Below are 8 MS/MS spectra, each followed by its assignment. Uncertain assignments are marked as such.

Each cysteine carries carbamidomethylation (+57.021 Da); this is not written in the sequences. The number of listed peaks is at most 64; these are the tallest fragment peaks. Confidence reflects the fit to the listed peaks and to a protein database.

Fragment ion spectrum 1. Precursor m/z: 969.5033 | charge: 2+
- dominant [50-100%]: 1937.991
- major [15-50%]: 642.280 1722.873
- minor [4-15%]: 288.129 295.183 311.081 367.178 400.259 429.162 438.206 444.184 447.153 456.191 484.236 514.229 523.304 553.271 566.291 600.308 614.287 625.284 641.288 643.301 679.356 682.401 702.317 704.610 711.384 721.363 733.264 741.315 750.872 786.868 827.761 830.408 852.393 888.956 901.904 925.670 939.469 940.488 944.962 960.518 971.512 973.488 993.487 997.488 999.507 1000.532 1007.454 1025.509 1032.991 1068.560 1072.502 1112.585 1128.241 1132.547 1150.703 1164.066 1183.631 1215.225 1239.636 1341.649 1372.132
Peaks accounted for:
999.507: y9
1112.585: y10
1183.631: y11
514.229: b4
642.280: b5
1722.873: y15-NH3
367.178: b3-H2O
679.356: b12-H2O²⁺
614.287: a5
1937.991: parent
Assignment: PTWEQLALGLEHSETVK
Assignment confidence: 0.90
Formula: C87H136N22O28; Theoretical neutral mass: 1936.9894 Da; Precursor mass error: +1.3 ppm; Bond coverage: 5 of 16

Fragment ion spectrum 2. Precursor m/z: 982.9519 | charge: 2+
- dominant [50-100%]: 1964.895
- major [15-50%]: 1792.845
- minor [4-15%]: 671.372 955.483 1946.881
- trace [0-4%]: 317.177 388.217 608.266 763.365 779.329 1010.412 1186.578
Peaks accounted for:
317.177: y3
388.217: y4
671.372: y7
955.483: y10
1186.578: y13
763.365: y17²⁺
1792.845: y20
608.266: b7
779.329: b9
1010.412: b12
1964.895: parent
Assignment: DGPP(ox)GPAGNSGSP(ox)GNP(ox)GIAGP(ox)K
Assignment confidence: 0.35

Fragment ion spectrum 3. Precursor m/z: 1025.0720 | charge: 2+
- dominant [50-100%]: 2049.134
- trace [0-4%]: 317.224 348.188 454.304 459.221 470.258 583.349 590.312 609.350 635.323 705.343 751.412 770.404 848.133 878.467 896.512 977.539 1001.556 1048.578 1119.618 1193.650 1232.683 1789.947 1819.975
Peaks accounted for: no ion series assigned
Assignment: none found

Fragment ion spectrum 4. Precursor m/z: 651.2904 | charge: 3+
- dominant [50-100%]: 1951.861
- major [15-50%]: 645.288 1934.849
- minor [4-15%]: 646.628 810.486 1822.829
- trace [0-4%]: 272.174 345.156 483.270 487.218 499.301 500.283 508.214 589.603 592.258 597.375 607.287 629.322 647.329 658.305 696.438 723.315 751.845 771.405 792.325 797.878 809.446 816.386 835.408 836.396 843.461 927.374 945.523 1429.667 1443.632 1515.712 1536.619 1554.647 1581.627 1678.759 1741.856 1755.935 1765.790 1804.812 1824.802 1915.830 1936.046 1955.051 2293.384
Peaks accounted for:
272.174: y2
500.283: y4
629.322: y5
658.305: y11²⁺
1515.712: y13
1678.759: y14
1765.790: y15
1822.829: y16
1581.627: b14
1804.812: y16-H2O
645.288: parent-H2O³⁺
1951.861: parent
Assignment: EGSYSISVLYGEEEVPR, carrying a calcium ion in place of two protons (+37.947 Da) at an undetermined site
Assignment confidence: 0.60

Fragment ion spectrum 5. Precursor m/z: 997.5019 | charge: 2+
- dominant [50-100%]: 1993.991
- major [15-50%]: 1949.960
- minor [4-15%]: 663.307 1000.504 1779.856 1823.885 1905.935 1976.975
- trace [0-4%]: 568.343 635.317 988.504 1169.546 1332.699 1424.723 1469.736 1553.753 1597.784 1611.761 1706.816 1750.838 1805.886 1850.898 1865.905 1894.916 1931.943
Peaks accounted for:
568.343: y5
1597.784: y14
1823.885: y16
1894.916: y17
663.307: b6
1750.838: b16
1805.886: y16-H2O
988.504: parent-H2O²⁺
1993.991: parent
Assignment: VAPEEHPTLLTEAPLNPK with a potassium ion in place of a proton (+37.956 Da); the site is not settled
Assignment confidence: 0.40

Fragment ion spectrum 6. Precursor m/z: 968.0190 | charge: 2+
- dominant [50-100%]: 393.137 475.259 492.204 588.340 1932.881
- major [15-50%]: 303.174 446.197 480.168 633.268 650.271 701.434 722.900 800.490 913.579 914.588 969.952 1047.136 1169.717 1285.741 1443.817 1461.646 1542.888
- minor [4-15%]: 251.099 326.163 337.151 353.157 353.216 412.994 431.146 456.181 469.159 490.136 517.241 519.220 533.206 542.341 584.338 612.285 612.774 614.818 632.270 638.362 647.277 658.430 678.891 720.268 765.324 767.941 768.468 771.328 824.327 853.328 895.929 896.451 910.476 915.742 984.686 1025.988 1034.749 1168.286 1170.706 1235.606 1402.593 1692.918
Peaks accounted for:
303.174: y3
475.259: y5
588.340: y6
701.434: y7
800.490: y8
913.579: y9
1285.741: y12
678.891: y13²⁺
1443.817: y14
1542.888: y15
393.137: b3
492.204: b4
650.271: b6
632.270: b6-H2O
251.099: a2
Assignment: DYNVSANSK(carb)LVIITAGAR
Assignment confidence: 0.90
Formula: C83H139N25O28; Theoretical neutral mass: 1934.0221 Da; Precursor mass error: +0.7 ppm; Bond coverage: 10 of 17

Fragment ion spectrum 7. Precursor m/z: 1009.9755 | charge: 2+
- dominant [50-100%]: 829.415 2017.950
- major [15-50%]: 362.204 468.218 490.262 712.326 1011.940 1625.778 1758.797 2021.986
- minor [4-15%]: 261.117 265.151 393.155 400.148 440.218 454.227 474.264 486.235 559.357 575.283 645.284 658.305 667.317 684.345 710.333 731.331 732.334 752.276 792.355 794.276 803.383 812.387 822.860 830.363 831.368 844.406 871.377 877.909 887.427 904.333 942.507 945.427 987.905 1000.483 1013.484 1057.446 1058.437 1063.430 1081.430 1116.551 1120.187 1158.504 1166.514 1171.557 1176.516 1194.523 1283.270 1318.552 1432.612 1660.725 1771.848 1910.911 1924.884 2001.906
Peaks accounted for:
400.148: y3
712.326: y6
1057.446: y9
1318.552: y11
1432.612: y12
830.363: y15²⁺
1758.797: y16
474.264: b5
871.377: y16-NH3²⁺
Assignment: LFVGGLNFNTDEQALEDH
Assignment confidence: 0.85
Formula: C89H131N23O31; Theoretical neutral mass: 2017.9381 Da; Precursor mass error: -0.8 ppm; Bond coverage: 8 of 17

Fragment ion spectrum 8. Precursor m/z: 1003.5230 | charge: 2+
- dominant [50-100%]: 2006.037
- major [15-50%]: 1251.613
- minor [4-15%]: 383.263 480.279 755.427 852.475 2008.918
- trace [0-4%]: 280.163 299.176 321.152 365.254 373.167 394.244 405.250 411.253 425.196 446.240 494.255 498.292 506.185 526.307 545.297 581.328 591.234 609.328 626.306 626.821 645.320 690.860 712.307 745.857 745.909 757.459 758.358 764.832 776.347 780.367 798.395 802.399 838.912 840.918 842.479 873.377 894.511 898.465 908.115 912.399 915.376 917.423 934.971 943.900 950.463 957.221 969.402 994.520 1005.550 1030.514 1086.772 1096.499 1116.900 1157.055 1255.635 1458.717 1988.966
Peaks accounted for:
758.358: y5
873.377: y6
1251.613: y10
626.306: y10²⁺
798.395: y13²⁺
898.465: y15²⁺
411.253: b4
498.292: b5
755.427: b7
852.475: b8
321.152: y2-NH3
280.163: b3-H2O
480.279: b5-H2O
609.328: b6-H2O
383.263: a4
994.520: parent-H2O²⁺
2006.037: parent
394.244: internal-KPPA
494.255: internal-PPAID
Assignment: (+26)-LASLSEKPPAIDWAYYR
Assignment confidence: 0.30

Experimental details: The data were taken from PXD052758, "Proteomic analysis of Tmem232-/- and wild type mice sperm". The origin of the sample is Mus musculus. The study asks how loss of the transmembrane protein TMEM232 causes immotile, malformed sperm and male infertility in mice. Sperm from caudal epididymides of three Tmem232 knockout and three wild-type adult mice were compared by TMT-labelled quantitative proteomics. The digest was prepared with trypsin. Analysis was carried out on timsTOF Pro. Processing: isotope clusters collapsed and converted to charge 1; other peaks left as measured.